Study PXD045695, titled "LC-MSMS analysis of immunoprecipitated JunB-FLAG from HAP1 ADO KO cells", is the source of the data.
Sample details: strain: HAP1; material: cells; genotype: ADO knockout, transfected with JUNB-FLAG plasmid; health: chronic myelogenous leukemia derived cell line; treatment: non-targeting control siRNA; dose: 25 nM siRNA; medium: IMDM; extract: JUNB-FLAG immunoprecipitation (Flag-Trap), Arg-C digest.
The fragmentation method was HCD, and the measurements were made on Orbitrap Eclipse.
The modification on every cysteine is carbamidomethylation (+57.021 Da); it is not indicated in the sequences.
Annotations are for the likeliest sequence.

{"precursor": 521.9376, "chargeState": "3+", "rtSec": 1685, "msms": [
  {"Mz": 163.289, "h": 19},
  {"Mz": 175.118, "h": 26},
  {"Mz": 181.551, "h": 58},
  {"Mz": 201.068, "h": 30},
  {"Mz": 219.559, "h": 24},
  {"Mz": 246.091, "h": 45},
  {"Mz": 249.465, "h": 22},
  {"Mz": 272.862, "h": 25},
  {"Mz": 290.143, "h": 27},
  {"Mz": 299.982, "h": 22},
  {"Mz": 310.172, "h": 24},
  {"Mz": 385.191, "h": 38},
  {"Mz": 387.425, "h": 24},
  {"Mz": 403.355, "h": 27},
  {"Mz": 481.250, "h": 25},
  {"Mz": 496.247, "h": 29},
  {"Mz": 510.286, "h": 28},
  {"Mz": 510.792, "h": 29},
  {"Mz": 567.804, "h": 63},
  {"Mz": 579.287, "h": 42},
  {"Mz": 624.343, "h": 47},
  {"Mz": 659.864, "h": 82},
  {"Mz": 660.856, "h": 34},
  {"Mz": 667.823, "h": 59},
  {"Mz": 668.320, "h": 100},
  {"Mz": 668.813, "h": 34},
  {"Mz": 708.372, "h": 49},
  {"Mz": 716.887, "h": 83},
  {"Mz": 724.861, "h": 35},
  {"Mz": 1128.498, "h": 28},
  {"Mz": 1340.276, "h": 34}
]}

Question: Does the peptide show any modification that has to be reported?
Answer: No, nothing to report.

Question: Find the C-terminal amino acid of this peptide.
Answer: Arginine [R].

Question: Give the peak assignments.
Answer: 175.12 [y1 +R]; 510.29 [y8^2]; 567.80 [y9^2 +D]; 624.34 [y10^2 +L]; 659.86 [y11^2 +A]; 716.89 [y12^2 +N]; 246.09 [b2 +MN]; 708.37 [y12-NH3^2]; 510.79 [y8^2+i]

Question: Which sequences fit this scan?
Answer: MNALDLNMKTKER (confident, 99%)

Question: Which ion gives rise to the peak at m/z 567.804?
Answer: You are looking at y9^2 at m/z 567.804, which corresponds to the last 9 residues (DLNMKTKER), charge 2+.